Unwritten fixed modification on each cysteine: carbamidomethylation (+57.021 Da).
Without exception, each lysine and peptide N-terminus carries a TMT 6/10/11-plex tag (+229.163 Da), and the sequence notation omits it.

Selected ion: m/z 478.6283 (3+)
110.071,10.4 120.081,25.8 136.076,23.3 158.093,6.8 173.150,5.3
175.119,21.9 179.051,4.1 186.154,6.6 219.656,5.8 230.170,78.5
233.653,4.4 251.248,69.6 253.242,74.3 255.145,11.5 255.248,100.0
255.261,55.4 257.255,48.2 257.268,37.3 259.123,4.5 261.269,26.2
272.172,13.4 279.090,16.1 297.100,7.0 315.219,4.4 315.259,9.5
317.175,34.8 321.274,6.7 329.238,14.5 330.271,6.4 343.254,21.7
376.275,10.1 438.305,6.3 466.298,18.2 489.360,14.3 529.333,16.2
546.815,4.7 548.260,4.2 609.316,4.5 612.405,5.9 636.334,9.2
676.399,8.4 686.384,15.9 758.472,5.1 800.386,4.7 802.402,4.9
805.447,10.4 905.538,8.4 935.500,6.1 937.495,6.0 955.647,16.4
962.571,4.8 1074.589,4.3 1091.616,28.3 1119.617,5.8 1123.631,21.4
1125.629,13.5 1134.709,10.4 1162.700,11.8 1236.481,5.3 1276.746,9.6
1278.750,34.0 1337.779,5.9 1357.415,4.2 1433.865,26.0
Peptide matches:
1) IWFEKPR - confident, 99%
Modified residues: only the fixed ones
Elemental formula: C64[13C]8H110N14[15N]2O14
Monoisotopic mass: 1432.8597 Da
Error: +2.4 ppm
Cleavages seen: 6 of 6
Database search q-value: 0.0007
Fragment matches:
ion	m/z
imm(F)	120.08
y1-NH3	158.09
y1	175.12
intact tag	230.17
y2-NH3	255.15
y2	272.17
y3^2	315.22
a1	315.26
b1	343.25
b2	529.33
y3-NH3	612.41
b3	676.40
y4	758.47
b4	805.45
y5	905.54
y6-NH3	1074.59
y6	1091.62
a5	1134.71
b5	1162.70
precursor	1433.87

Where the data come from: The sample was prepared from Cyprinodon variegatus. The sample: run type: fraction series; material: liver; sex: male; TMT mix: 5 ethinyl estradiol 100 ng/L pools and 5 solvent control (DMSO) pools; time: 7 days exposure. enzyme=trypsin. Data acquired on LTQ Orbitrap Elite.